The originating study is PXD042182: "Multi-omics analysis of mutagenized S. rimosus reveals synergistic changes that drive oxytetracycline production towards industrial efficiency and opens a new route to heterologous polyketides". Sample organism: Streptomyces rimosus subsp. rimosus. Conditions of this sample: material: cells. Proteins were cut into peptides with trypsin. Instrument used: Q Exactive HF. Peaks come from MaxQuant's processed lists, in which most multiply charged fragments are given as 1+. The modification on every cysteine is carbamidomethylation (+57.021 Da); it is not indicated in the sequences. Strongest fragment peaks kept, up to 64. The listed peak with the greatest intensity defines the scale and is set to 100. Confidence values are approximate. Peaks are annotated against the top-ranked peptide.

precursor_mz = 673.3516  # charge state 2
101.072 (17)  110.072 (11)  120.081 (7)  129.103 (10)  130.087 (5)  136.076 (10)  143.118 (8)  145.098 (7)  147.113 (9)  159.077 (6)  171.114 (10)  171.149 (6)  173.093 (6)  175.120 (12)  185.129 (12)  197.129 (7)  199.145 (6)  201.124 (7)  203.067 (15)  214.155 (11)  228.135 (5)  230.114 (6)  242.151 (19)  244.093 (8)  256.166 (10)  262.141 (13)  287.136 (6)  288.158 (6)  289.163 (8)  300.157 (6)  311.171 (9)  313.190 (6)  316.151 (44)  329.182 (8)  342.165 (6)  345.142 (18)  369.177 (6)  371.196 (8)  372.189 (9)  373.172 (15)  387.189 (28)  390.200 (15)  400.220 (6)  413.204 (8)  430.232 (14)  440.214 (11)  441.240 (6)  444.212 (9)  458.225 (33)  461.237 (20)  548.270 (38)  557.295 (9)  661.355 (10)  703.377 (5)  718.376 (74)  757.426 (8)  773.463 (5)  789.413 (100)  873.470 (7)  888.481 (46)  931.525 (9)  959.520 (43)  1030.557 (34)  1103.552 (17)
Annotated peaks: {"147.113": "y1", "262.141": "y2", "390.200": "y3", "461.237": "y4", "548.270": "y5", "661.355": "y6", "718.376": "y7", "789.413": "y8", "888.481": "y9", "959.520": "y10", "1030.557": "y11", "203.067": "b2", "316.151": "b3", "387.189": "b4", "458.225": "b5", "557.295": "b6", "129.103": "y1-18", "130.087": "y1-17", "372.189": "y3-18", "373.172": "y3-17", "444.212": "y4-17", "369.177": "b4-18", "440.214": "b5-18", "288.158": "a3", "430.232": "a5", "143.118": "internal-AV-28", "159.077": "internal-SA", "171.114": "internal-AV", "185.129": "internal-IA", "201.124": "internal-LS", "228.135": "internal-VAG", "242.151": "internal-AAV", "244.093": "internal-QD", "256.166": "internal-IAA", "287.136": "internal-SAQ", "300.157": "internal-DIA", "313.190": "internal-AAVA", "329.182": "internal-AGLS", "371.196": "internal-DIAA", "400.220": "internal-LSAQ", "101.072": "immonium Q"}
Top candidate: SDIAAVAGLSAQDK
Chance of being right: 99%
Other contenders: -
Monoisotopic mass: 1344.6885 Da
Explained intensity: 79%
Bonds covered: 12 of 13
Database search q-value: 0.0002
Protein's organism: Streptomyces rimosus
Precursor neutral mass: 1344.689 Da
Order not shown by the fragments: S1-D2